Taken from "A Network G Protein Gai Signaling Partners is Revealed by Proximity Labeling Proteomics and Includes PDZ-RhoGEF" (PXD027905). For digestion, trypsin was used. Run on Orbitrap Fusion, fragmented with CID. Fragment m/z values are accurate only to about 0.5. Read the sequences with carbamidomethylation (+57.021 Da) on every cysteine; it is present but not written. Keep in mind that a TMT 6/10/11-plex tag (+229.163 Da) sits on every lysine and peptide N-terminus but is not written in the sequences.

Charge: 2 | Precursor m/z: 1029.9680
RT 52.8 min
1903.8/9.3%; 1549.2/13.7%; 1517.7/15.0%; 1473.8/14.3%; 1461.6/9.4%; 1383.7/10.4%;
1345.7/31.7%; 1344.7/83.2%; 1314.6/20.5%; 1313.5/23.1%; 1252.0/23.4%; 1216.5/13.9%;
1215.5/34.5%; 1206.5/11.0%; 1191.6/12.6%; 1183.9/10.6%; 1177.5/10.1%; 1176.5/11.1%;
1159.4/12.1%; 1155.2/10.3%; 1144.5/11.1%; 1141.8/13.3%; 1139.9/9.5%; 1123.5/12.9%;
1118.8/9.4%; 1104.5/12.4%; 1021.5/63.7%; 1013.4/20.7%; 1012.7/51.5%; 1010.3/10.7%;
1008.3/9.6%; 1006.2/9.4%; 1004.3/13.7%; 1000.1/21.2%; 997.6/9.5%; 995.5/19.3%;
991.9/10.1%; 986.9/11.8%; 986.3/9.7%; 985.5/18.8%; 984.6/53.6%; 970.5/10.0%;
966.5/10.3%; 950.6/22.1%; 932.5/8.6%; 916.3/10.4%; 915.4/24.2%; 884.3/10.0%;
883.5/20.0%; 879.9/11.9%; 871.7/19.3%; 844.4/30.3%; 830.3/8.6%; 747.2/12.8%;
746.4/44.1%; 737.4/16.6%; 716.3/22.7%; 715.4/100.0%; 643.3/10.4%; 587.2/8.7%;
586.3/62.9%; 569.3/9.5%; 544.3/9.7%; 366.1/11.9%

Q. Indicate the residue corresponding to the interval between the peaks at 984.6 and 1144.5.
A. The match is cysteine (C) with carbamidomethylation: gap 159.9, residue mass 160.0.

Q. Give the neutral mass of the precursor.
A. Subtract 1.00728 from the m/z and multiply the result by 2: 2057.921 Da.

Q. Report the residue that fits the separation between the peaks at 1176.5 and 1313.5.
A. The residue mass of histidine (H) is 137.1, which matches the gap of 137.0.

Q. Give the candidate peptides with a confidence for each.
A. ANQGDEACTHCPINSR
Confidence: 99%
Lower-ranked matches: none

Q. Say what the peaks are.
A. 569.3 -> y5-NH3 | 586.3 -> y5 | 587.2 -> y5 isotope | 715.4 -> b5 | 716.3 -> b5 isotope | 737.4 -> b11 2+ | 746.4 -> y6 | 747.2 -> y6 isotope | 844.4 -> b6 | 879.9 -> y15 2+ | 883.5 -> y7 | 915.4 -> b7 | 916.3 -> b7 isotope | 966.5 -> y8-H2O | 984.6 -> y8 | 985.5 -> y8 isotope | 1144.5 -> y9 | 1159.4 -> b9-NH3 | 1176.5 -> b9 | 1177.5 -> b9 isotope | 1215.5 -> y10 | 1216.5 -> y10 isotope | 1313.5 -> b10 | 1314.6 -> b10 isotope | 1344.7 -> y11 | 1345.7 -> y11 isotope | 1473.8 -> b11